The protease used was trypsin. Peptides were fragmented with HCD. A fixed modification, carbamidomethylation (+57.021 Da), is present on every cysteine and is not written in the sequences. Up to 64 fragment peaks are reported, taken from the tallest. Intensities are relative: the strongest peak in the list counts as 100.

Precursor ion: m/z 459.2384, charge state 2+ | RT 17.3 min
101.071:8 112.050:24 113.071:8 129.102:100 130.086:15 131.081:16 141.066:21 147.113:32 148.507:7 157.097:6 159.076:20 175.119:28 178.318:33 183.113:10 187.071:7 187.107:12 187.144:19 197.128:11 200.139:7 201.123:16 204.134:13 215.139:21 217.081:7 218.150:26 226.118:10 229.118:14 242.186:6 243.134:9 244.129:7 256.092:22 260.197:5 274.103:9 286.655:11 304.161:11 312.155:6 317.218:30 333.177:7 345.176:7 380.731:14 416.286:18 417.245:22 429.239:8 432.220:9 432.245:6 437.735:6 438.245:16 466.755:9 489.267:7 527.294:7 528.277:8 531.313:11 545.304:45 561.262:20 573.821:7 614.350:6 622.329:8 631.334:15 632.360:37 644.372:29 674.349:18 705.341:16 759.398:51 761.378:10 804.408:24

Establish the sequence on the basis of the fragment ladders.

The precursor m/z of 459.2384 at charge 2+ translates to a neutral mass of 916.462 Da.

y ions: C-terminus first, starting mass water plus a proton (19.018):
y1 175.119: +156.101 = R
y2 304.161: +129.042 = E
y3 417.245: +113.084 = L/I
y4 545.304: +128.059 = Q
y5 644.372: +99.068 = V
y6 759.398: +115.026 = D
Delta mass, final y ion to intact peptide (MH+): 158.07 = perhaps A + S, or G + T (order unknown)

Stepping through the b ions from the N-terminus, beginning from a proton (1.007):
b2 159.076: +158.069 = perhaps A + S, or G + T (order unknown)
b3 274.103: +115.027 = D

The steps fix [158.069 Da]DVQLER, where a mass stands for residues that they leave open. Mass does not tell L from I, so L stands for either.

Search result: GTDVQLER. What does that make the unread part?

GT weighs 158.069, for the gap of 158.069.
Peptide mass: 916.461 Da (calculated).

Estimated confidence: 99%
Peak identities: 175.119 = y1 | 304.161 = y2 | 417.245 = y3 | 545.304 = y4 | 644.372 = y5 | 759.398 = y6 | 159.076 = b2 | 274.103 = b3 | 527.294 = y4-H2O | 528.277 = y4-NH3 | 141.066 = b2-H2O | 256.092 = b3-H2O | 131.081 = a2 | 101.071 = imm. Q